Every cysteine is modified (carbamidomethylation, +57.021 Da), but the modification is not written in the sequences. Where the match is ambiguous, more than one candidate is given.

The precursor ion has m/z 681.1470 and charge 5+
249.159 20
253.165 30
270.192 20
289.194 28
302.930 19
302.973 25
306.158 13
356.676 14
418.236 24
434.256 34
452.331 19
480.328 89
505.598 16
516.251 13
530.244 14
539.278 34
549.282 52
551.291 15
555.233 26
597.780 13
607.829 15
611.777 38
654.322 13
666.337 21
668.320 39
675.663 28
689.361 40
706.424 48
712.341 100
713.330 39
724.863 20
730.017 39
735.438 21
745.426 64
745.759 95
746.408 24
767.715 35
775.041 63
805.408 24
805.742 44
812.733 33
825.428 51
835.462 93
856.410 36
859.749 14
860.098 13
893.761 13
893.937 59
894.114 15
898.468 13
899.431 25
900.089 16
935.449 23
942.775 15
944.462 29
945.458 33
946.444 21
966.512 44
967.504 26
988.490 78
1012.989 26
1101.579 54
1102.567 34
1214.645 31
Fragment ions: 253.165 b2-NH3; 270.192 b2; 289.194 b5++; 306.158 y2; 356.676 y5++; 418.236 b7++; 434.256 y3; 452.331 a4; 480.328 b4; 505.598 y11+++; 539.278 y12+++; 549.282 y4; 551.291 y8++; 607.829 y9++; 675.663 b17+++; 689.361 y10++; 706.424 b6; 712.341 y5; 730.017 b18+++; 767.715 b19+++; 775.041 y18+++; 805.408 b20+++; 805.742 b20+++ M+1; 812.733 y19+++; 825.428 y6; 835.462 b7; 856.410 y20+++; 859.749 b21+++; 893.937 b15++; 899.431 y21+++; 935.449 b16-H2O++; 944.462 b16++; 966.512 b8; 988.490 y7; 1012.989 b17++; 1101.579 y8; 1214.645 y9
Ranked matches:
* IRPLPEEMLSYARDDTHYLLYIYDKMR (confident, 99%)
Error: +1.1 ppm
Backbone bonds with an ion: 18 of 26
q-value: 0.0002
Taxon: Homo sapiens
Neutral mass: 3400.699 Da
Order not shown by the fragments: I1-R2, P3-L4, S10-D15, M26-R27

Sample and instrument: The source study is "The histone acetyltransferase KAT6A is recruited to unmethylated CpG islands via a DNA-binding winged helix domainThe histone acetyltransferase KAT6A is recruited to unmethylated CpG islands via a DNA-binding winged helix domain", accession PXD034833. Sample species: Homo sapiens. Sample conditions: strain: HEK293; material: cells; extract: FLAG immunoprecipitation. Digestion: trypsin. Fragmentation: HCD; instrument: Q Exactive HF.